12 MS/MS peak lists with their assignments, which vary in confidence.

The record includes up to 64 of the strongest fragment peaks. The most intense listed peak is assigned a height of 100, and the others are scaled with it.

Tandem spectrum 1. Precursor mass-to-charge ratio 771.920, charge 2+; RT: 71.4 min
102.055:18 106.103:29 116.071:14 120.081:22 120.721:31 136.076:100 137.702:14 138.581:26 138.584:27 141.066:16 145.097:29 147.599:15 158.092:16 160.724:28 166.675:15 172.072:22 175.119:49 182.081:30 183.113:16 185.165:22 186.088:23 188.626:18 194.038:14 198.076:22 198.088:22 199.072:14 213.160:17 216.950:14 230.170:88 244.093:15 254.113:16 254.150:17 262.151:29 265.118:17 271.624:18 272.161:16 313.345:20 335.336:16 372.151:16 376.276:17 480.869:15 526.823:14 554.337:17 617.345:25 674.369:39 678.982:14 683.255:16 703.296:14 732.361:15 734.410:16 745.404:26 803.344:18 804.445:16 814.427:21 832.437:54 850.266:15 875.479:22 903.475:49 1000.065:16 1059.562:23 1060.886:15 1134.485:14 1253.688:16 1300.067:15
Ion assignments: no assignments
Suggested sequence: no reliable match

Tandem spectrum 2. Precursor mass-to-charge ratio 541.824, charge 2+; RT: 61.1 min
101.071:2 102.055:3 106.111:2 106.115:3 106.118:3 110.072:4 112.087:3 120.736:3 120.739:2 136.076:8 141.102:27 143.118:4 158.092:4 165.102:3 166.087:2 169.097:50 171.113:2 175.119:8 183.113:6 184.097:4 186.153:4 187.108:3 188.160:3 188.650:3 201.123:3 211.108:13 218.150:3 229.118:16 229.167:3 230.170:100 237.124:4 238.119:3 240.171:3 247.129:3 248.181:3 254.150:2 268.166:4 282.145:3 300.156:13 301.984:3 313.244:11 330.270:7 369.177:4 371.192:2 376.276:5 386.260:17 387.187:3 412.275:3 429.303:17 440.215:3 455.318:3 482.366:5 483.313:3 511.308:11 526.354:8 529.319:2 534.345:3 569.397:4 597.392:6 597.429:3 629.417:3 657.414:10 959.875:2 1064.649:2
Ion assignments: no assignments
Suggested sequence: not identified

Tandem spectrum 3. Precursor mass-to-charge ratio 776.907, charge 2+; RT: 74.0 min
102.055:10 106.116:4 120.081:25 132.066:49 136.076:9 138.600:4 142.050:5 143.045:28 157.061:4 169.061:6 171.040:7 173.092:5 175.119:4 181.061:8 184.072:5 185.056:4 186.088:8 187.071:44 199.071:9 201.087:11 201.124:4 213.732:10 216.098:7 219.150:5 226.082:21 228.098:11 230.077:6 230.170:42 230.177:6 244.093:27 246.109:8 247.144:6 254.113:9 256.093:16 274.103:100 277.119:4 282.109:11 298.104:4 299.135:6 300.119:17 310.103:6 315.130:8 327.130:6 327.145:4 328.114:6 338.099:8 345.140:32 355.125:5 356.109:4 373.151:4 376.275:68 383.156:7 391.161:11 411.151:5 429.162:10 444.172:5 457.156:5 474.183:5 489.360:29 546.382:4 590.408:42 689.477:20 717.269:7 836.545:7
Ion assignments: no assignments
Suggested sequence: not identified

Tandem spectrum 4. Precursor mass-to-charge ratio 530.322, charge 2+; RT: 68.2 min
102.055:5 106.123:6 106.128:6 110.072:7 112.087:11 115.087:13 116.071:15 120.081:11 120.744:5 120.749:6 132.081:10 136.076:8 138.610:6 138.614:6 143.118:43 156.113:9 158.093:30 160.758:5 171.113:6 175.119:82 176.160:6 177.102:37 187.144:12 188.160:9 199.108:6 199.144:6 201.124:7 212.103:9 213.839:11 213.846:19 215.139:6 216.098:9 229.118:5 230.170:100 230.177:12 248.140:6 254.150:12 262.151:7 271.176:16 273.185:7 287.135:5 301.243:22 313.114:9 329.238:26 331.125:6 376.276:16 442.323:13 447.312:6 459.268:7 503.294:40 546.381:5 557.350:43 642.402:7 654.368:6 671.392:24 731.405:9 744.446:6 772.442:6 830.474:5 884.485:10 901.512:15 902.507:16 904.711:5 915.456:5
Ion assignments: imm. R-NH3 = 112.09, y1-NH3 = 158.09, y1 = 175.12, tag ion = 230.17, y2-NH3 = 271.18, a1 = 301.24, DNT-H2O internal = 313.11, b1 = 329.24, DNT internal = 331.13, b2 = 442.32, y4 = 503.29, b3 = 557.35, b4-NH3 = 654.37, b4 = 671.39, y6 = 731.41, a5 = 744.45, b5 = 772.44
Suggested sequence: [TMT6plex]-VLDNTLR, probability 0.75

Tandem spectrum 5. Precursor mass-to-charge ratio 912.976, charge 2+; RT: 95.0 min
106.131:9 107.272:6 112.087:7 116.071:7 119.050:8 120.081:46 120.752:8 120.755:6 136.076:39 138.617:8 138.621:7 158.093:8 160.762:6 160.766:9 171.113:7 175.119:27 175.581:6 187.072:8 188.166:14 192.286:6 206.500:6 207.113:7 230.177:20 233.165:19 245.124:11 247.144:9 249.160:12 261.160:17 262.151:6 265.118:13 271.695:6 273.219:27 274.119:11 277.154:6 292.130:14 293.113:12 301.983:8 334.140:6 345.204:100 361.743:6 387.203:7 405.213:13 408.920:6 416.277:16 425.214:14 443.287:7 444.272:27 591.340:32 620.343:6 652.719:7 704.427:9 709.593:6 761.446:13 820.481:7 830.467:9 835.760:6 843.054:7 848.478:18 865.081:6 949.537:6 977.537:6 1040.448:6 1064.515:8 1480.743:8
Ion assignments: no assignments
Suggested sequence: unassigned

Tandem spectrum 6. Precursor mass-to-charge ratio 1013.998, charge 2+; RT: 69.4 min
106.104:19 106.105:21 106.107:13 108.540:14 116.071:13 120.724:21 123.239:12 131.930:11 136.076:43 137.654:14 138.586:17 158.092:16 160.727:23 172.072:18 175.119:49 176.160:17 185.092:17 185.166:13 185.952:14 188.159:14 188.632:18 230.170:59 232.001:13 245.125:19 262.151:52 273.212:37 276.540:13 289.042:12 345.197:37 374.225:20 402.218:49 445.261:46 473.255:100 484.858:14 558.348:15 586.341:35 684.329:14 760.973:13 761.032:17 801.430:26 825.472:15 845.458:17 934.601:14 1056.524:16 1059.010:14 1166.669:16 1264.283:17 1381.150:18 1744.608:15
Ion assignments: no assignments
Suggested sequence: no confident match

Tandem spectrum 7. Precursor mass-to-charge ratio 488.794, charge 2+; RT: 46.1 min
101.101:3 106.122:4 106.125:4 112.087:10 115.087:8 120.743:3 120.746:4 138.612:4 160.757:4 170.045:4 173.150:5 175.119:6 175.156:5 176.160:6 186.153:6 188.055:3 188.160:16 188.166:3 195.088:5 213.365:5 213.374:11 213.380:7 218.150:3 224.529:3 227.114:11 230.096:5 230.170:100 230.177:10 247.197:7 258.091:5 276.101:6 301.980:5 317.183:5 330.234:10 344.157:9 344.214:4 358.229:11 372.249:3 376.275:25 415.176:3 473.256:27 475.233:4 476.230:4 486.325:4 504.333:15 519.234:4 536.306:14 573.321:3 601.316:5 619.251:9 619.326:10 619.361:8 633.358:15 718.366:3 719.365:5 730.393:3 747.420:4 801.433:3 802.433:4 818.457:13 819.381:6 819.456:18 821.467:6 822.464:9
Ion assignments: no assignments
Suggested sequence: none found

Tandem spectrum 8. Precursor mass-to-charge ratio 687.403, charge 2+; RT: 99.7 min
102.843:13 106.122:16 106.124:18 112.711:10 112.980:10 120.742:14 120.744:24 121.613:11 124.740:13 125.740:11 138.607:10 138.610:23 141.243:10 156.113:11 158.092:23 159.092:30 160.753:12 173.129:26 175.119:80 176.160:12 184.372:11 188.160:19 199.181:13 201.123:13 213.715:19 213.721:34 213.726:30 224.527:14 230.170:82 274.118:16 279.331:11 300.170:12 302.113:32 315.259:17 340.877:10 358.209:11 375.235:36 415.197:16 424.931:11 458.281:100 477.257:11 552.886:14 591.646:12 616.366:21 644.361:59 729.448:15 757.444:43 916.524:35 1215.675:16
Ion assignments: y1-NH3 = 158.09, imm. W = 159.09, SI-CO internal = 173.13, y1 = 175.12, SI internal = 201.12, tag ion = 230.17, DW-CO internal = 274.12, WL internal = 300.17, DW internal = 302.11, a1 = 315.26, y3-NH3 = 358.21, y3 = 375.24, DWL internal = 415.20, b2 = 458.28, a3 = 616.37, b3 = 644.36, a4 = 729.45, b4 = 757.44, y7 = 916.52
Suggested sequence: [TMT6plex]-LDWLLESIR, probability 0.65

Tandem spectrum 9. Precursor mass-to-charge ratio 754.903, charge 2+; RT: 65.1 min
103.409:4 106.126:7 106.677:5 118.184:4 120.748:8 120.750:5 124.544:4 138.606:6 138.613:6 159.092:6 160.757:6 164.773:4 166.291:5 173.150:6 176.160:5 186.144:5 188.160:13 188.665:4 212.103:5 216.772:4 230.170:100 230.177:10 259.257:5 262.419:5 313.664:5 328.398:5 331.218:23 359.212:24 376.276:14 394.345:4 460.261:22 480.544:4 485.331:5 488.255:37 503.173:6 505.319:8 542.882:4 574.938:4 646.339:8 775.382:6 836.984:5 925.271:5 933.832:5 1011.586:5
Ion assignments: imm. W = 159.09, tag ion = 230.17, a1 = 331.22, b1 = 359.21, y1 = 376.28, a2 = 460.26, b2 = 488.26, y2 = 505.32, a3 = 646.34, b4 = 775.38
Suggested sequence: [TMT6plex]-EEWTGTAEK[TMT6plex], probability 0.75

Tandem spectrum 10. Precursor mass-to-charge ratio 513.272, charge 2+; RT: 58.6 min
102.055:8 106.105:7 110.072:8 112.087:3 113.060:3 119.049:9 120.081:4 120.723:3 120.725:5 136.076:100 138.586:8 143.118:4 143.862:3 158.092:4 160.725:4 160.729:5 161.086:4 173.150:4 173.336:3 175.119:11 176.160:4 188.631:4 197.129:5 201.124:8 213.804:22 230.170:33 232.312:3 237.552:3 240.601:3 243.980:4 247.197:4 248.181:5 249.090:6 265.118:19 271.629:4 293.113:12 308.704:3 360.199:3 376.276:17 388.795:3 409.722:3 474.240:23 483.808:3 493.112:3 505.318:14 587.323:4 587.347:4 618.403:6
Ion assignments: no assignments
Suggested sequence: unidentified

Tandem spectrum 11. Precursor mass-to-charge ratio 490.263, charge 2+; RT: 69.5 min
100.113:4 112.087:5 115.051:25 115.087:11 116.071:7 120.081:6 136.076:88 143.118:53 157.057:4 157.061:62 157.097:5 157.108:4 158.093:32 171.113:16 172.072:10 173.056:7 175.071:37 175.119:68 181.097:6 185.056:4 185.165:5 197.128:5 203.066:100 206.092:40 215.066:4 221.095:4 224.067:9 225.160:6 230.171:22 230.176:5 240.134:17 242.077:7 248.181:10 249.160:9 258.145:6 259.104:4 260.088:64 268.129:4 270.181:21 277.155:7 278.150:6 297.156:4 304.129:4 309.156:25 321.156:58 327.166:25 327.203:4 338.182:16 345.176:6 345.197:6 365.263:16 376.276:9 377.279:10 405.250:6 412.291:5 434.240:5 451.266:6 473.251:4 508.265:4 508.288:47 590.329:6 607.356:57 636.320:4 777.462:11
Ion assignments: no assignments
Suggested sequence: not identified

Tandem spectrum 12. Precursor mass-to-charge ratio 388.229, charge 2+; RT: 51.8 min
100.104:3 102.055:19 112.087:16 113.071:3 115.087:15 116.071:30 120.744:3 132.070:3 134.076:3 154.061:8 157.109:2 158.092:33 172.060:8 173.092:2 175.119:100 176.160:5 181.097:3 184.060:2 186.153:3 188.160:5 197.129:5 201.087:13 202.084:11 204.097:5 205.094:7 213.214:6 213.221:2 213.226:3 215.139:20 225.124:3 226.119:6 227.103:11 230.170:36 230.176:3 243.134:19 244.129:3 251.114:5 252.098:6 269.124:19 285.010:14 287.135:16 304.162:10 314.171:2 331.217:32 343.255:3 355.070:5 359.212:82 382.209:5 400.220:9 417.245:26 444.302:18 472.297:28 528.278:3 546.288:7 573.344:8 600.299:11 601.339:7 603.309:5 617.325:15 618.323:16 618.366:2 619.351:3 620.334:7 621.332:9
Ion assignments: no assignments
Suggested sequence: no peptide assigned

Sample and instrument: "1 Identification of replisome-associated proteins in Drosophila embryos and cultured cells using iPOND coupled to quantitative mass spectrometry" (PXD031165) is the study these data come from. Sampled organism(s): Drosophila melanogaster. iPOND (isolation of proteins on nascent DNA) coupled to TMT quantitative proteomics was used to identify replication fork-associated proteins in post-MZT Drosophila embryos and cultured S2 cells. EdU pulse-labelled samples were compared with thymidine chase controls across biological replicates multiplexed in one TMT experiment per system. Experimental condition: material: whole embryos; time: 3-5 h after egg laying (post-MZT); extract: iPOND streptavidin pull-down of EdU-labelled nascent chromatin; multiplexed conditions: EdU pulse and thymidine chase replicates. Proteins were cut into peptides with trypsin. Dissociation method: HCD.